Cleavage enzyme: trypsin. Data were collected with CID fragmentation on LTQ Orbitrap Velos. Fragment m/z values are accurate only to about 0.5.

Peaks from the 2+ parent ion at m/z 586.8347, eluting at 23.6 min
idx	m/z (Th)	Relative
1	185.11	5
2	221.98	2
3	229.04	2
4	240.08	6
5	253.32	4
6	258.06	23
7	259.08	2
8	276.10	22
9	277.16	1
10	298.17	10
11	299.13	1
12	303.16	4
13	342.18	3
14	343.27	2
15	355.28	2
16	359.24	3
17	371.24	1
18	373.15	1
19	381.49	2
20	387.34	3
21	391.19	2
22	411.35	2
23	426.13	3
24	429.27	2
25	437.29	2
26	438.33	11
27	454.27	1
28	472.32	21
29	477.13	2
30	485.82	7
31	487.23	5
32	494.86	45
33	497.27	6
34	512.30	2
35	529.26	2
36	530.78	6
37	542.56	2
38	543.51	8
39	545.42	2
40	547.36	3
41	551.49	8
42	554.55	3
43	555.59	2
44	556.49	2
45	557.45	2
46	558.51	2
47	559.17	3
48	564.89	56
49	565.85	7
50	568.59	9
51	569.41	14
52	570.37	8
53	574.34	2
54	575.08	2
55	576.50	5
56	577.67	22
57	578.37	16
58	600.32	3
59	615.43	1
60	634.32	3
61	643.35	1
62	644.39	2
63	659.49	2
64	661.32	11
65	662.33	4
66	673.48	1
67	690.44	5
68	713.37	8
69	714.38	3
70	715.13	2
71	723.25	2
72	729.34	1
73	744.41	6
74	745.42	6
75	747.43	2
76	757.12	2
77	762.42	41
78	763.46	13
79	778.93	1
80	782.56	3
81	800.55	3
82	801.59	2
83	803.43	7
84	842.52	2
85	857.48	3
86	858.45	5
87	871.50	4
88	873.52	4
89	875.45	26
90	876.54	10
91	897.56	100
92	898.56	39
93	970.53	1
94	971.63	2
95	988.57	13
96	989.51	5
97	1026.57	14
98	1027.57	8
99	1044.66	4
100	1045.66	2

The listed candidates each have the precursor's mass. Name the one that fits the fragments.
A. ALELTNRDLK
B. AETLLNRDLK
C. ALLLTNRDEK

Best fit: C

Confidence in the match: 99%
Ions assigned: 276.10 y(2), 547.36 y(4), 661.32 y(5), 762.42 y(6), 875.45 y(7), 438.33 y(7) 2+, 988.57 y(8), 494.86 y(8) 2+, 185.11 b(2), 298.17 b(3), 411.35 b(4), 782.56 b(7), 897.56 b(8), 1026.57 b(9), 258.06 y(2)-H2O, 529.26 y(4)-H2O, 744.41 y(6)-H2O, 745.42 y(6)-NH3, 857.48 y(7)-H2O, 858.45 y(7)-NH3, 577.67 p-H2O 2+, 662.33 y(5) isotope, 763.46 y(6) isotope, 876.54 y(7) isotope, 898.56 b(8) isotope, 989.51 y(8) isotope, 1027.57 b(9) isotope